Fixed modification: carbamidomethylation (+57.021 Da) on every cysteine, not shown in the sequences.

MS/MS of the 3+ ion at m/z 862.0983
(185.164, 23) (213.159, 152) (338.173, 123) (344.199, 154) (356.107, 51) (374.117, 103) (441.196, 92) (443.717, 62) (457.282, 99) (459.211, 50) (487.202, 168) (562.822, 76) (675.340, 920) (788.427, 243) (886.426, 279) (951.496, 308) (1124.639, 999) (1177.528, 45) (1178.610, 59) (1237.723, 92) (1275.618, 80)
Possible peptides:
  VLMLIDPSDQYMNLYLPASTSGR | highly likely
Chemical formula: C114H182N28O36S2
Calculated mass: 2583.2713 Da
Precursor error: +0.7 ppm
Share of listed intensity explained: 52%
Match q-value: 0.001
Protein match: Translation-related protein (yhiI, Q88CH5)
Protein positions: 212-234
Species: Pseudomonas putida
Residues whose order the peaks leave open: V1-L2, I5-Y11, N13-L14, P17-R23
Explained peaks: a2 (185.164), b2 (213.159), y7 2+ (338.173), b3 (344.199), b4 (457.282), y7 (675.340), y8 (788.427), y9 (951.496), y11 (1178.610), b11 (1275.618)

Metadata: Species of origin: Pseudomonas putida KT2440. Digestion: trypsin. The mass spectrometer used for acquisition was LTQ Orbitrap XL.